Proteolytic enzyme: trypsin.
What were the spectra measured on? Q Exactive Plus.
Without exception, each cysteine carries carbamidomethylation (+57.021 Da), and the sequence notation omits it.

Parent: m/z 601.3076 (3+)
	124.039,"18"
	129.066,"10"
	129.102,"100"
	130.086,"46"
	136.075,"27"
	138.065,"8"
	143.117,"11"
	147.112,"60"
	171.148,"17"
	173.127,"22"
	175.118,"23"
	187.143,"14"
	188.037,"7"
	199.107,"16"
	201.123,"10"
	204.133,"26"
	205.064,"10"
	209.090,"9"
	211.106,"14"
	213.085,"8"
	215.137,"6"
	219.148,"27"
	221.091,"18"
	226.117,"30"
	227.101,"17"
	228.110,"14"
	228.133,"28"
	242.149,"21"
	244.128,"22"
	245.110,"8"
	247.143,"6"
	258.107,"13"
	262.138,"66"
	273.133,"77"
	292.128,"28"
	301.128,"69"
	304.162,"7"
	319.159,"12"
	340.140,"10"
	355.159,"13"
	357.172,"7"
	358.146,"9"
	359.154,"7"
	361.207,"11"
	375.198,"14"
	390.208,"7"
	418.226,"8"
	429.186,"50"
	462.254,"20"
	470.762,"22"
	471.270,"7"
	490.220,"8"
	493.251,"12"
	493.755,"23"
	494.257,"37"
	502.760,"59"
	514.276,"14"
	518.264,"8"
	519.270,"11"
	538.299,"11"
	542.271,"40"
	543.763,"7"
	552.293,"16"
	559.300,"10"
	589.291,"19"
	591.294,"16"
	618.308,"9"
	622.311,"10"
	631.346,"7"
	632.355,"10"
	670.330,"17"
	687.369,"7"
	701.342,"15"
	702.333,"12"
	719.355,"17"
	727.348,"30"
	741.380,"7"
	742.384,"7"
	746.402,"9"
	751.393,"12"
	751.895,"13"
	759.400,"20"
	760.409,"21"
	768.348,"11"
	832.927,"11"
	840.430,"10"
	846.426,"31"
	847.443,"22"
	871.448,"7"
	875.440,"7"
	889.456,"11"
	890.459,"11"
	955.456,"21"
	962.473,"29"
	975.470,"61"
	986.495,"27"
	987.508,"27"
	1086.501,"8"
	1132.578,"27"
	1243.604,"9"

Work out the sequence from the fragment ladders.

Precursor m/z = 601.3076, charge = 3+, neutral mass = 1800.901 Da.

From the C-terminus, the y series, with water plus one proton (19.018) as its origin:
y1 147.112: +128.094 = K
y2 262.138: +115.026 = D
y3 361.207: +99.069 = V
y4 462.254: +101.047 = T
y5 591.294: +129.040 = E
y6 719.355: +128.061 = Q
y7 847.443: +128.088 = K
y8 962.473: +115.030 = D
y10 1132.578: +170.105 = possibly A + V, or G + L/I
Delta (MH+ - last y): 669.33 = residues left unassigned

b series (read from the N-terminus; start 1.007, a proton):
b2 301.128: +300.121 = possibly H + Y, or N + W
b3 358.146: +57.018 = G
b4 429.186: +71.040 = A
b5 542.271: +113.085 = L/I
b6 670.330: +128.059 = Q
b7 727.348: +57.018 = G
b8 840.430: +113.082 = L/I
b9 955.456: +115.026 = D

So far the sequence reads [300.121]GALQGLDKQETVDK, with masses in place of the unread parts. Leu and Ile weigh the same, so both are written L.

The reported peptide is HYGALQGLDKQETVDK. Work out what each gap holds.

Gap 300.121 -> HY (300.122)
Peptide mass: 1800.901 Da (calculated).

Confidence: 0.99
Peak assignments:
| m/z | ion |
|---|---|
| 129.07 | internal GA |
| 129.10 | y1-H2O |
| 130.09 | y1-NH3 |
| 136.08 | Y immonium |
| 147.11 | y1 |
| 173.13 | internal TV-CO |
| 201.12 | internal TV |
| 221.09 | internal YG |
| 242.15 | internal LQ |
| 244.13 | y2-H2O |
| 245.11 | y2-NH3 |
| 258.11 | internal QE |
| 262.14 | y2 |
| 273.13 | a2 |
| 292.13 | internal YGA |
| 301.13 | b2 |
| 340.14 | b3-H2O |
| 358.15 | b3 |
| 359.15 | internal QET |
| 361.21 | y3 |
| 429.19 | b4 |
| 462.25 | y4 |
| 514.28 | a5 |
| 542.27 | b5 |
| 591.29 | y5 |
| 622.31 | y11-NH3++ |
| 670.33 | b6 |
| 687.37 | y12++ |
| 701.34 | y6-H2O |
| 702.33 | y6-NH3 |
| 719.36 | y6 |
| 727.35 | b7 |
| 742.38 | y14-H2O++ |
| 751.39 | y14++ |
| 751.90 | y14++ iso1 |
| 832.93 | y15++ |
| 840.43 | b8 |
| 847.44 | y7 |
| 955.46 | b9 |
| 962.47 | y8 |
| 1132.58 | y10 |
| 1243.60 | y11-NH3 |
Probably co-isolated: VFGM[Oxidation]TSTEGYDHTESKAEVDGK (4+, m/z 601.77): y2 204.13, b2 247.14, b3 304.16, y3 319.16, y4 418.23, y6 618.31, y7 746.40